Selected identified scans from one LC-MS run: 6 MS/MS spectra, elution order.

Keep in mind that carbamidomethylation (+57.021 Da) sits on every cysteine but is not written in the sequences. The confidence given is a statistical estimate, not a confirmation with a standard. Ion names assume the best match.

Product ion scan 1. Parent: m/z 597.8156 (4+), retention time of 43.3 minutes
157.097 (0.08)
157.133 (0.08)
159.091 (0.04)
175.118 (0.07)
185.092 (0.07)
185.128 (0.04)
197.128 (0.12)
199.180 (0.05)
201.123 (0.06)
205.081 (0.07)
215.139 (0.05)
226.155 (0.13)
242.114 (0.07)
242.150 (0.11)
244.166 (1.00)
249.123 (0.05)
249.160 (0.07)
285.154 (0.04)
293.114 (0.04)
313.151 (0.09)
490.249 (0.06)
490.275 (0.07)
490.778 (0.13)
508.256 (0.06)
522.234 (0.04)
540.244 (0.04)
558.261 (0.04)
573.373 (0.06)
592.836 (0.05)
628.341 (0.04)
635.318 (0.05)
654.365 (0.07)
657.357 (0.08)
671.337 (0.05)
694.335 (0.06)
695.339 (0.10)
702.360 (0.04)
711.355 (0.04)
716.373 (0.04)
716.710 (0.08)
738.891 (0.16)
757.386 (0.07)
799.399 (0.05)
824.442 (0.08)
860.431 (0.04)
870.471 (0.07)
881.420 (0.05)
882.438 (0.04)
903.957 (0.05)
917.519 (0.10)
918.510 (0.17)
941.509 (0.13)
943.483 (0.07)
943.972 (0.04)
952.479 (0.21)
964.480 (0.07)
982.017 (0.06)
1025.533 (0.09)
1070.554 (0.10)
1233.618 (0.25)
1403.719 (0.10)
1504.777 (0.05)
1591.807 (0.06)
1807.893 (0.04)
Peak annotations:
244.166 y2 +PK
592.836 y10 2+
657.357 y11 2+ +E
738.891 y12 2+ +Y
982.017 y18 2+
1025.533 y19 2+ +S
716.373 y20 3+ +P
242.150 b3 +AAV
799.399 b10
226.155 y2-H2O
242.114 int PSG
313.151 int PSGA
716.710 y20 3+ isotope
First choice: AAVPSGASTGIYEALELRDKDPK
Match confidence: 90%
Mods: none
Intensity explained: 35%
Observed mass: 2387.233 Da

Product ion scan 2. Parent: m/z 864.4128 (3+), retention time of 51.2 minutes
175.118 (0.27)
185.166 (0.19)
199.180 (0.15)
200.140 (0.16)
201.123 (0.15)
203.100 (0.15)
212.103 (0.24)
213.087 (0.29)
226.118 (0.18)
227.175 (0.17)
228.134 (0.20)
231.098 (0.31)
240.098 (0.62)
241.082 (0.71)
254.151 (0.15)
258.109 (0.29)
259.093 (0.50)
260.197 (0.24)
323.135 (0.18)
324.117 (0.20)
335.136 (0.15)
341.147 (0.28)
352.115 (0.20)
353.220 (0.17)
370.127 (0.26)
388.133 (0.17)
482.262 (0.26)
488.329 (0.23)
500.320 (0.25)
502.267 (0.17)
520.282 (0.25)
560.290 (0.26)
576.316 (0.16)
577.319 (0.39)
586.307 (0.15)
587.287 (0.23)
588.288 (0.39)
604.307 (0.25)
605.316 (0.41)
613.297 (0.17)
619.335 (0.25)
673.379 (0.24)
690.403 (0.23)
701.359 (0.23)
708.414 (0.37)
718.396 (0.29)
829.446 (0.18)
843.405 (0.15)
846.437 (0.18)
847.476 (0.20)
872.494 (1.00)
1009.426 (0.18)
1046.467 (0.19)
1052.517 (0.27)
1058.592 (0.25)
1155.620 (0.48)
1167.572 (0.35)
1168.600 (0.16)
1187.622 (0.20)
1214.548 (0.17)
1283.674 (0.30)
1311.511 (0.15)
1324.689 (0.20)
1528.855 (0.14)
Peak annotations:
260.197 y2 +IK
520.282 y4 +EM
872.494 y8
1058.592 y10 +SV
1187.622 y11 +E
1324.689 y12 +H
1052.517 y19 2+
1167.572 y21 2+ +TE
258.109 b2 +EQ
502.267 y4-H2O
240.098 b2-H2O
241.082 b2-NH3
341.147 b3-H2O
1214.548 b22-NH3 2+
254.151 int VPG
353.220 int VPGV
482.262 int PGVVE
First choice: EQTEGEYTSLEHESVPGVVEMIK
Match confidence: 90%
Mods: none
Intensity explained: 34%
Observed mass: 2590.217 Da

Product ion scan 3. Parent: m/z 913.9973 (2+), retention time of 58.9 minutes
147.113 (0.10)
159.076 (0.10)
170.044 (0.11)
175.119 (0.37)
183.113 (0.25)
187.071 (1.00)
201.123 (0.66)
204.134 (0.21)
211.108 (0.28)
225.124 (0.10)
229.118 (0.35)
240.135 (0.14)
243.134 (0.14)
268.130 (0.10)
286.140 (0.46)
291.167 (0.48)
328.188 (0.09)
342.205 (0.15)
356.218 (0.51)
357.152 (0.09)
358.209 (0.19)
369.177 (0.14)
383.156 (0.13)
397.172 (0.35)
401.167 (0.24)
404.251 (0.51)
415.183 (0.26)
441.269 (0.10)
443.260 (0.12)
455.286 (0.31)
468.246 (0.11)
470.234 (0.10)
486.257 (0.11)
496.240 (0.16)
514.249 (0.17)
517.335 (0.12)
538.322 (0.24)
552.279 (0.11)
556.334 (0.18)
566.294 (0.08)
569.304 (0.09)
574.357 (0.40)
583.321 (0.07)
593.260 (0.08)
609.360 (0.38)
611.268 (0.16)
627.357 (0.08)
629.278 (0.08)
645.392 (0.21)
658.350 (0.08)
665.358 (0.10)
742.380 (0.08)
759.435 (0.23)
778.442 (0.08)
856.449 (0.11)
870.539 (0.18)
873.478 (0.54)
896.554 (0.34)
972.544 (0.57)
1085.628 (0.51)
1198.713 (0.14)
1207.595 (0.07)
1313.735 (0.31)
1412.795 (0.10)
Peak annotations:
147.113 y1 +K
204.134 y2 +G
291.167 y3 +S
404.251 y4 +L
517.335 y5 +I
574.357 y6 +G
645.392 y7 +A
759.435 y8 +N
873.478 y9 +N
972.544 y10 +V
1085.628 y11 +L
1198.713 y12 +I
1313.735 y13 +D
1412.795 y14 +V
229.118 b2 +EV
286.140 b3 +G
415.183 b4 +E
514.249 b5 +V
629.278 b6 +D
856.449 y9-NH3
211.108 b2-H2O
268.130 b3-H2O
397.172 b4-H2O
496.240 b5-H2O
611.268 b6-H2O
201.123 a2
486.257 a5
159.076 int GE-CO
187.071 int GE
328.188 int VDI
357.152 int NNAG
401.167 int GEVD
441.269 int VDIL
First choice: EVGEVDILVNNAGILSGK
Match confidence: 99%
Mods: none
Intensity explained: 65%
Observed mass: 1825.980 Da

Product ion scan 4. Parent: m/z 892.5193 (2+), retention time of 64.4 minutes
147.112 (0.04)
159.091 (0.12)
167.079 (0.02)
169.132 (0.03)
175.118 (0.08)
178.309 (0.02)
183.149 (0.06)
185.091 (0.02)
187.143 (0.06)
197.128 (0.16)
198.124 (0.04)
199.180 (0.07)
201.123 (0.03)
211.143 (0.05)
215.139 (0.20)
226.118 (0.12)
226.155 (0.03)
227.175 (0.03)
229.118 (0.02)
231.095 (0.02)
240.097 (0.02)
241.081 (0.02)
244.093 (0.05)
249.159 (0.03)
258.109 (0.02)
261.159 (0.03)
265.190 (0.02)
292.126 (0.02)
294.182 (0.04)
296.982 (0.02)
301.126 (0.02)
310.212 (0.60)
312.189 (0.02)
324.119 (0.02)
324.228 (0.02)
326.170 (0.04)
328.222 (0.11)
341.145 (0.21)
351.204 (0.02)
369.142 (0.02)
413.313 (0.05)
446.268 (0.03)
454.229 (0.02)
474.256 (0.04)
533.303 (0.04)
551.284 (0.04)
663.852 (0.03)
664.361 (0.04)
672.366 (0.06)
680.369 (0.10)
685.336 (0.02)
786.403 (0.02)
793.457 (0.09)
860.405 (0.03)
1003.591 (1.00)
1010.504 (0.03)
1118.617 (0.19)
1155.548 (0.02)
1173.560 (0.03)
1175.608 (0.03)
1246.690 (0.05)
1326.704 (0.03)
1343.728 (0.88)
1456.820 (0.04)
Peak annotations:
175.118 y1 +R
446.268 y4 +GTL
533.303 y5 +S
680.369 y6 +F
793.457 y7 +L
1003.591 y9 +PI
1118.617 y10 +D
1343.728 y12 +PQ
672.366 y12 2+
1456.820 y13 +I
215.139 b2 +LT
328.222 b3 +I
1326.704 y12-NH3
663.852 y12-NH3 2+
197.128 b2-H2O
310.212 b3-H2O
187.143 a2
183.149 int IP-CO
198.124 int PQ-CO
199.180 int II-CO
211.143 int IP
226.118 int PQ
227.175 int II
244.093 int QD
261.159 int LF
292.126 int FSG
324.228 int IIP
326.170 int DPI
341.145 int PQD
454.229 int IPQD
551.284 int PQDPI
664.361 int PQDPIL
First choice: LTIIPQDPILFSGTLR
Match confidence: 99%
Mods: none
Intensity explained: 83%
Observed mass: 1783.024 Da

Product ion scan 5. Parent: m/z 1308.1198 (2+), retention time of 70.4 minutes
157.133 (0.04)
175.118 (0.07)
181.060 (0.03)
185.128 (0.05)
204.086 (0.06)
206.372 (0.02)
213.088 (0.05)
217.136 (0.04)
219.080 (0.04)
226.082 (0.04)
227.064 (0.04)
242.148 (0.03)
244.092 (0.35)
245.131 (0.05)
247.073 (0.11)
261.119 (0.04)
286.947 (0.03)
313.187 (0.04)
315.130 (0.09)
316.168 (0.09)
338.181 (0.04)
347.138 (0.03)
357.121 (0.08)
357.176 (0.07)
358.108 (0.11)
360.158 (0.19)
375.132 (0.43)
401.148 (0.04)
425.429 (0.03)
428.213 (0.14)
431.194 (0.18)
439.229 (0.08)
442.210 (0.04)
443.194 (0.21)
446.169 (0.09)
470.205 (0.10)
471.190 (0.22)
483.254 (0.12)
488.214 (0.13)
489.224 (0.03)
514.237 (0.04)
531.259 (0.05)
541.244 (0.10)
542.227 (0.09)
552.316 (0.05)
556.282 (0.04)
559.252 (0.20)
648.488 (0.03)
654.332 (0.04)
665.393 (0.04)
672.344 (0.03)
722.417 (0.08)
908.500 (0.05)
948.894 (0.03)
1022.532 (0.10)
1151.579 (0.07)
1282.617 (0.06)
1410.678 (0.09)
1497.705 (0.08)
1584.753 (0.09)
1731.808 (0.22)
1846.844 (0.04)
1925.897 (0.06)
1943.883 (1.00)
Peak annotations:
175.118 y1 +R
338.181 y2 +Y
439.229 y3 +T
552.316 y4 +I
665.393 y5 +L
722.417 y6 +G
908.500 y7 +W
1022.532 y8 +N
1151.579 y9 +E
1282.617 y10 +M
1410.678 y12 +GA
1497.705 y13 +S
1584.753 y14 +S
1731.808 y15 +F
1846.844 y16 +D
1943.883 y17 +P
244.092 b2 +QD
375.132 b3 +M
488.214 b4 +I
559.252 b5 +A
672.344 b6 +I
1925.897 y17-H2O
226.082 b2-H2O
227.064 b2-NH3
357.121 b3-H2O
358.108 b3-NH3
470.205 b4-H2O
471.190 b4-NH3
541.244 b5-H2O
542.227 b5-NH3
654.332 b6-H2O
347.138 a3
531.259 a5
157.133 int IA-CO
185.128 int IA
213.088 int PD
217.136 int MI-CO
219.080 int DM-CO
245.131 int MI
247.073 int DM
316.168 int MIA
360.158 int DMI
431.194 int DMIA
446.169 int AMEN
First choice: QDMIAIPDFSSGAMENWGLITYR
Match confidence: 99%
Mods: none
Intensity explained: 82%
Observed mass: 2614.225 Da

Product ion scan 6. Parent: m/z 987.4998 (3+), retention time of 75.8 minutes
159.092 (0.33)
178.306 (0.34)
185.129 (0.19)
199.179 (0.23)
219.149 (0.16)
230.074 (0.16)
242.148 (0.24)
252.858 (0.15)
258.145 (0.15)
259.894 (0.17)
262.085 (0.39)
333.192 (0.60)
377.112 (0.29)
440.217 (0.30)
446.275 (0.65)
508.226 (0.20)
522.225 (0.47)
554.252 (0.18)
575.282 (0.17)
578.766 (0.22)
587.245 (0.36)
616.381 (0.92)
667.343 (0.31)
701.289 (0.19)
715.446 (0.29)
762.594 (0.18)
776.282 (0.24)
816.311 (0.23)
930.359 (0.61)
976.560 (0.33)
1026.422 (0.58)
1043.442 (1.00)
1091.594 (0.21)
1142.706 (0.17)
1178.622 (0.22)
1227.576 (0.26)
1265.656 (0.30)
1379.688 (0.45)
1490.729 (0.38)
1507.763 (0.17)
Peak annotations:
333.192 y2 +WK
446.275 y3 +L
616.381 y5 +GL
715.446 y6 +V
976.560 y8 +NF
1091.594 y9 +D
1178.622 y10 +S
1265.656 y11 +S
1379.688 y12 +N
1507.763 y13 +Q
1227.576 b11
1490.729 y13-NH3
440.217 int DPLN
667.343 int PLNDNI
159.092 imm W
First choice: NMDPLNDNIISLLQNSSDNFVGLLWK
Match confidence: 90%
Mods: none
Intensity explained: 44%
Observed mass: 2959.478 Da

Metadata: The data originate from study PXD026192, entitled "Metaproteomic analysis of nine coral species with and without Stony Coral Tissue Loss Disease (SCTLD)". The protease here was trypsin. Spectra from Orbitrap Fusion Lumos.